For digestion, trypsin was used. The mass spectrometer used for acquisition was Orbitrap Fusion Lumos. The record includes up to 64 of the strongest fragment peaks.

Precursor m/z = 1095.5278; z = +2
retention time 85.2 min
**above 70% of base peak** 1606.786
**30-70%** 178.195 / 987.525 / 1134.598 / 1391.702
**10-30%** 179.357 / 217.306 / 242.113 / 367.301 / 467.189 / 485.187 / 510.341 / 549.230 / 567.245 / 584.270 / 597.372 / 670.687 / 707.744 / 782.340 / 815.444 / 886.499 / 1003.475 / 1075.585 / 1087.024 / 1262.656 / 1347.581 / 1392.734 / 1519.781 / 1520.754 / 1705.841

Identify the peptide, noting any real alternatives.
GPSENVSQEQFTASMSHLLK [almost certain]

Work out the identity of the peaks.
242.113	b3
467.189	b5-H2O
510.341	y4
567.245	b6-NH3
584.270	b6
597.372	y5
782.340	b8-NH3
815.444	y7
987.525	y9
1087.024	parent-NH3++
1134.598	y10
1262.656	y11
1391.702	y12
1606.786	y14
1705.841	y15

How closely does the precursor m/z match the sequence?
Theoretical m/z = 1095.5284, thus error = -0.6 ppm.

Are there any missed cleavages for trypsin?
None.

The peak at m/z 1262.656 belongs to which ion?
m/z 1262.656 represents y11, namely the last 11 residues (QFTASMSHLLK), charge 1+.